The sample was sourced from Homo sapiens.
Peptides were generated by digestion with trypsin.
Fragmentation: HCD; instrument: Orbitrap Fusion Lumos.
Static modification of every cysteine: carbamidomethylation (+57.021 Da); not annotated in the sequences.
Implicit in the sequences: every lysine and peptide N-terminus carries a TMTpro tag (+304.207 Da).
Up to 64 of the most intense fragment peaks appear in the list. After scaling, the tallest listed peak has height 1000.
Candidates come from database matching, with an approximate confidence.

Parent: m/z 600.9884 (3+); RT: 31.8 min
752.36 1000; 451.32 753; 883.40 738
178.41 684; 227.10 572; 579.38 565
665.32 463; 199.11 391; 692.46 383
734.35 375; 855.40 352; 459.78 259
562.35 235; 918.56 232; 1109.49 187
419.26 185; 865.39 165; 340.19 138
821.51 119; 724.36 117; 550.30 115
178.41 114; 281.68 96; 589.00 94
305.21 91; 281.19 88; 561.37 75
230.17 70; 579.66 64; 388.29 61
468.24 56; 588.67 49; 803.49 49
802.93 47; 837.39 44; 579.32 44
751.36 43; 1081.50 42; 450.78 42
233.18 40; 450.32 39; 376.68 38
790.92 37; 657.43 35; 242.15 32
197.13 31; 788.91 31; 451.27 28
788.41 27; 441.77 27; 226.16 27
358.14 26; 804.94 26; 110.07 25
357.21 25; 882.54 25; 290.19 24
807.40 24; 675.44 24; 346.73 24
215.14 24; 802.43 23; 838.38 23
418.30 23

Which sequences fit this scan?
NMDSMPELQK
Confidence in the match: 99%

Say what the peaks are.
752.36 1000 [b4]; 451.32 753 [y1]; 883.40 738 [b5]
178.41 684 [?]; 227.10 572 [int. PE]; 579.38 565 [y2]
665.32 463 [b3]; 199.11 391 [int. PE-CO]; 692.46 383 [y3]
734.35 375 [b4-H2O]; 855.40 352 [a5]; 459.78 259 [y5(2+)]
562.35 235 [y2-NH3]; 918.56 232 [y5]; 1109.49 187 [b7]
419.26 185 [b1]; 865.39 165 [b5-H2O]; 340.19 138 [int. PEL]
821.51 119 [y4]; 724.36 117 [a4]; 550.30 115 [b2]
178.41 114 [?]; 281.68 96 [y2-NH3(2+)]; 589.00 94 [?]
305.21 91 [tag ion]; 281.19 88 [?]; 561.37 75 [y2-H2O]
230.17 70 [?]; 579.66 64 [?]; 388.29 61 [?]
468.24 56 [int. PELQ]; 588.67 49 [?]; 803.49 49 [y4-H2O]
802.93 47 [?]; 837.39 44 [?]; 579.32 44 [?]
751.36 43 [?]; 1081.50 42 [a7]; 450.78 42 [y5-H2O(2+)]
233.18 40 [?]; 450.32 39 [?]; 376.68 38 [?]
790.92 37 [?]; 657.43 35 [?]; 242.15 32 [int. LQ]
197.13 31 [?]; 788.91 31 [?]; 451.27 28 [y5-NH3(2+)]
788.41 27 [?]; 441.77 27 [?]; 226.16 27 [y1(2+)]
358.14 26 [int. MPE]; 804.94 26 [?]; 110.07 25 [?]
357.21 25 [?]; 882.54 25 [?]; 290.19 24 [y2(2+)]
807.40 24 [?]; 675.44 24 [y3-NH3]; 346.73 24 [y3(2+)]
215.14 24 [?]; 802.43 23 [?]; 838.38 23 [?]
418.30 23 [?]

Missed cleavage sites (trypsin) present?
Missed sites: 0.